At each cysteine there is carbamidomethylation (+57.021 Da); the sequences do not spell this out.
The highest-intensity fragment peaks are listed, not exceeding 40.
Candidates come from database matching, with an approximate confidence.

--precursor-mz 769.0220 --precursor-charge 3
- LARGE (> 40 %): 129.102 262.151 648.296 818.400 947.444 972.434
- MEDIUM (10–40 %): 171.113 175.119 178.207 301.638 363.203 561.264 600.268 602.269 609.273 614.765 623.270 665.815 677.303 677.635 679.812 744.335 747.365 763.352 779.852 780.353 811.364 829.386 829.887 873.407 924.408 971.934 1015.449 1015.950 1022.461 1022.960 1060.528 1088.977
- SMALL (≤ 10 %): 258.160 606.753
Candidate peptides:
1. KFSPSHSSM[Dioxidation]SHLEAVSPSDSR: fairly confident
Precursor mass error: +0.0 ppm; Explained intensity: 79%; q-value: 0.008; Protein match: Histone-lysine N-methyltransferase SETD5 (SETD5, Q9C0A6); Species: Homo sapiens
What each peak is: 175.119 (y1), 262.151 (y2), 561.264 (y5), 648.296 (y6), 747.365 (y7), 818.400 (y8), 947.444 (y9), 1060.528 (y10), 811.364 (y15++), 971.934 (y18++), 1015.449 (y19++), 677.303 (y19+++), 1088.977 (y20++), 363.203 (b3), 623.270 (b11++), 679.812 (b12++), 744.335 (b13++), 779.852 (b14++), 829.386 (b15++), 1022.461 (b19++), 258.160 (b2-H2O), 763.352 (p-NH3+++), 171.113 (int(AV)), 677.635 (y19+++ 13C), 780.353 (b14++ 13C), 829.887 (b15++ 13C), 972.434 (y18++ 13C), 1015.950 (y19++ 13C), 1022.960 (b19++ 13C)

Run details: The sample derives from Homo sapiens. The study asks how SETD5 drives stemness of colorectal cancer cells and whether it mediates OGT-catalyzed O-GlcNAcylation of RNA polymerase II. For mass spectrometry, Flag-tagged SETD5 was expressed in HEK293T cells together with OGT under OGA inhibitor (Thiamet-G) treatment, immunoprecipitated, and gel-digested to map its O-GlcNAcylation sites. The sample: material: cells; genotype: overexpression of Flag-tagged SETD5 and OGT; treatment: Thiamet-G (OGA inhibitor); extract: anti-FLAG immunoprecipitation, SETD5 gel band in-gel tryptic digest. The enzyme used for digestion was trypsin. The measurements used Orbitrap Fusion Lumos as the mass spectrometer and HCD for fragmentation.